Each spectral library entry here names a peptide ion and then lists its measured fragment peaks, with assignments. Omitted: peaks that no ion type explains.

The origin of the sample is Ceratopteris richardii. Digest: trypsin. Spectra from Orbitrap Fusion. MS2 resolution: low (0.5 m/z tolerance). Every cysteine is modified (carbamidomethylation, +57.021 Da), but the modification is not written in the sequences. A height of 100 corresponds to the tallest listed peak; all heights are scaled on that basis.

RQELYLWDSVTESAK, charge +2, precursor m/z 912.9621
690.28 34 b5
721.30 66 y7
722.15 38 y7 isotope
803.48 64 b6
836.20 24 y8
904.23 100 precursor-H2O^2
989.70 50 b7
1104.58 67 b8
1135.51 34 y10
1290.72 38 b10
1291.61 32 b10 isotope
1520.66 59 b12
1521.83 41 b12 isotope
1678.91 25 b14
P(correct): 99%

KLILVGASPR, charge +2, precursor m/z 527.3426
242.17 7 b2
337.33 11 b3-H2O
355.18 10 b3
359.11 7 y3
430.26 12 y4
440.40 8 a4
468.39 15 b4
487.27 62 y5
488.28 18 y5 isotope
518.53 100 precursor-H2O^2
567.37 37 b5
586.34 40 y6
587.37 14 y6 isotope
699.39 47 y7
700.43 19 y7 isotope
812.51 64 y8
813.49 26 y8 isotope
925.57 45 y9
926.58 14 y9 isotope
P(correct): 99%